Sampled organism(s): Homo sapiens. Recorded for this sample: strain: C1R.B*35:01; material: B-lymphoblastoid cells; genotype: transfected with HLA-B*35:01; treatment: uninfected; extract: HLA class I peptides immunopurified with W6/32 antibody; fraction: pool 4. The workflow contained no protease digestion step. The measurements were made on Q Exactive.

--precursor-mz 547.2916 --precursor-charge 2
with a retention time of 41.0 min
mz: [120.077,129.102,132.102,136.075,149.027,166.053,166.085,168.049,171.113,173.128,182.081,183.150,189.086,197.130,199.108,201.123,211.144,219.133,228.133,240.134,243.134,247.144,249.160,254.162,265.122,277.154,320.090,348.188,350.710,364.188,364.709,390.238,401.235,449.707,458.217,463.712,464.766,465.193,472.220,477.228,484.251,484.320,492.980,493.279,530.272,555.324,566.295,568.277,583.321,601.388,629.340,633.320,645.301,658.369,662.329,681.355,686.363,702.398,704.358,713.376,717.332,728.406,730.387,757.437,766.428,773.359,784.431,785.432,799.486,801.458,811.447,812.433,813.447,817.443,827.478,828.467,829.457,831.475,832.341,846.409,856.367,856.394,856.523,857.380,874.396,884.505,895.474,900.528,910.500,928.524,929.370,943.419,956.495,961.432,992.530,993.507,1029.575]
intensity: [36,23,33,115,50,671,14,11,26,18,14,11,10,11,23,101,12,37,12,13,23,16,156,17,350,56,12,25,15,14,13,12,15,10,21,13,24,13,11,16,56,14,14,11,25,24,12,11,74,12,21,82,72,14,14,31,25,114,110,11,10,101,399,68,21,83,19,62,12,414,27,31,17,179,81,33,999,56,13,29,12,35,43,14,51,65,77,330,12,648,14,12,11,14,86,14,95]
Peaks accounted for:
y1: 166.053
y2: 265.122
y3: 364.188
y6: 766.428
y7: 895.474
y8: 992.530
b2: 199.108
b4: 484.251
b5: 583.321
b6: 730.387
b7: 829.457
b8: 928.524
b8(2+): 464.766
y2-64: 201.123
y7-64: 831.475
b5-17: 566.295
b7-18: 811.447
b7-17: 812.433
a2: 171.113
a5: 555.324
a6: 702.398
a7: 801.458
a8: 900.528
internal VF: 247.144
internal PERVF: 629.340
internal PERVFV: 728.406
Suggested sequence: TPERVFVVM(ox) (prob. 99%)
Modified residues: oxidation on M9 | Chemical formula: C49H80N12O14S | Precursor mass error: +4.5 ppm | Cleavages seen: 8 of 8 | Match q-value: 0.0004